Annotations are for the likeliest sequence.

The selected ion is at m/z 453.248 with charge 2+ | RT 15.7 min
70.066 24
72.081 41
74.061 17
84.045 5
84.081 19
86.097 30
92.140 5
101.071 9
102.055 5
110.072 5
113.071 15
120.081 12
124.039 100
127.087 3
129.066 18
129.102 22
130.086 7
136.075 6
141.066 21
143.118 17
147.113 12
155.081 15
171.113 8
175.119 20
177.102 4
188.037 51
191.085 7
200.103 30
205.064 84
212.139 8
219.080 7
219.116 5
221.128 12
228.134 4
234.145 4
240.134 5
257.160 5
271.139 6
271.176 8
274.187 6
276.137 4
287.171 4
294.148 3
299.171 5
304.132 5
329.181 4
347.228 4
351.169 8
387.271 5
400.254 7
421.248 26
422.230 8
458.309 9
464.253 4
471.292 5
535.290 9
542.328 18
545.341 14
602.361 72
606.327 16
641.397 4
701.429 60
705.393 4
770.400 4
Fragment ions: 175.12 -> y1 +R, 274.19 -> y2 +V, 387.27 -> y3 +I, 458.31 -> y4 +A, 545.34 -> y5 +S, 602.36 -> y6 +G, 701.43 -> y7 +V, 205.06 -> b2 +GM(ox), 304.13 -> b3 +V, 257.16 -> y2-NH3, 141.07 -> b2-CH4SO, 240.13 -> b3-CH4SO, 276.14 -> a3, 421.25 -> precursor-CH4SO 2+, 329.18 -> int. GSAI, 72.08 -> immonium V, 86.10 -> immonium L/I
Candidates, best first:
1) GM(ox)VGSAIVR [99%]
PTMs: oxidation on M2; Molecular formula: C37H68N12O12S; Intensity explained: 42%; Cleavages seen: 7 of 8; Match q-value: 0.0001; From protein: GDP-L-fucose synthase (fcl, C7G786); Location: 19-27; Measured neutral mass: 904.481 Da; Order taken from the database: G1-M2

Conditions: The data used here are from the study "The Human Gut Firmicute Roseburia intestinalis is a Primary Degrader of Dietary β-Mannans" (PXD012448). Sample from Roseburia intestinalis L1-82. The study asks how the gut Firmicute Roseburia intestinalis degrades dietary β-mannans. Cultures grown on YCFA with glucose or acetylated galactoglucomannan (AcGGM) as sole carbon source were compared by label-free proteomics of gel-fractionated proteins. Recorded for this sample: strain: L1-82; genome: PRJNA30005; medium: YCFA with 0.5% glucose; time: mid-exponential phase. Digestion enzyme: trypsin. These are HCD spectra acquired on Q Exactive.